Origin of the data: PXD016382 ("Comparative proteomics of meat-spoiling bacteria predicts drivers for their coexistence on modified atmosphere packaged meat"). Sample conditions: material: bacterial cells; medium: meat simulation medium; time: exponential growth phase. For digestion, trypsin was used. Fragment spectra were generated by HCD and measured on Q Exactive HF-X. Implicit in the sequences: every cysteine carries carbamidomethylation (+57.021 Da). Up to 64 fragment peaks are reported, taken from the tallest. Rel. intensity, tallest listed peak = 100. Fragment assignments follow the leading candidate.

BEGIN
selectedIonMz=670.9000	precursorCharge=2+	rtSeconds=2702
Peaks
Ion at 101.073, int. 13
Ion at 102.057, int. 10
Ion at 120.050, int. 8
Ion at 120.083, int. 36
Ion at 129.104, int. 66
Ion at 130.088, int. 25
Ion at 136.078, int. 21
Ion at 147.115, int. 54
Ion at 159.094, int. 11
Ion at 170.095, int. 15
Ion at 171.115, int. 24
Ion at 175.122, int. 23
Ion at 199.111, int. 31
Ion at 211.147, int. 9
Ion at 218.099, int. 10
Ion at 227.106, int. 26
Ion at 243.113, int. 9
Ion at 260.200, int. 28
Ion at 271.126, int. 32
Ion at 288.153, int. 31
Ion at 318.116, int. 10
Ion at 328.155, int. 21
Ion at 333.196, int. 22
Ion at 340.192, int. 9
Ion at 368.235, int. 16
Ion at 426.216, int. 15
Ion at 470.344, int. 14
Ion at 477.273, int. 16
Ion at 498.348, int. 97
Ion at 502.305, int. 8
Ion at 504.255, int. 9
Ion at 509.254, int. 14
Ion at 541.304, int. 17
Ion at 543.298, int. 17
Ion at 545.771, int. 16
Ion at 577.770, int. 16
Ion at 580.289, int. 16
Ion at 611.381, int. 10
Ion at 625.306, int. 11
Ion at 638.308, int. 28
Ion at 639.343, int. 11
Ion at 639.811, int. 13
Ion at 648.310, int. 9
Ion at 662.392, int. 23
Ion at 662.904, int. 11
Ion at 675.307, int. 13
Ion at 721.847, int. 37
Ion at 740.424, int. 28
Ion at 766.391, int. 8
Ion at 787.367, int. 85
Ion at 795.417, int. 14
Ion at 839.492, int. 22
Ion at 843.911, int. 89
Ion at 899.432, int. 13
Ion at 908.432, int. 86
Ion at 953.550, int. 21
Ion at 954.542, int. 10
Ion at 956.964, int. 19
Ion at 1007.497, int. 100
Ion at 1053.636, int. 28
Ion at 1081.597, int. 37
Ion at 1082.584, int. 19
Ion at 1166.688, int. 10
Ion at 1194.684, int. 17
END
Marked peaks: y1-H2O at 129.104; y1 at 147.115; b9 at 1081.597; b2-NH3 at 271.126; b2 at 288.153; y9 at 1053.636; y2 at 260.200; b6 at 740.424; y1-NH3 at 130.088; precursor-NH3 2+ at 662.392; b7 at 839.492; b10 at 1194.684; b9 2+ at 541.304; b8 2+ at 477.273; Q immonium at 101.073; a10 at 1166.688; E immonium at 102.057; b5 at 611.381; y4 at 502.305
Interpretation: MRPILEVNQLK (0.99)
Share of listed intensity explained: 30%
Bond coverage: 7 of 10
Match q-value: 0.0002
Neutral mass: 1339.785 Da
Residues the ladder does not order: M1-R2, P3-L5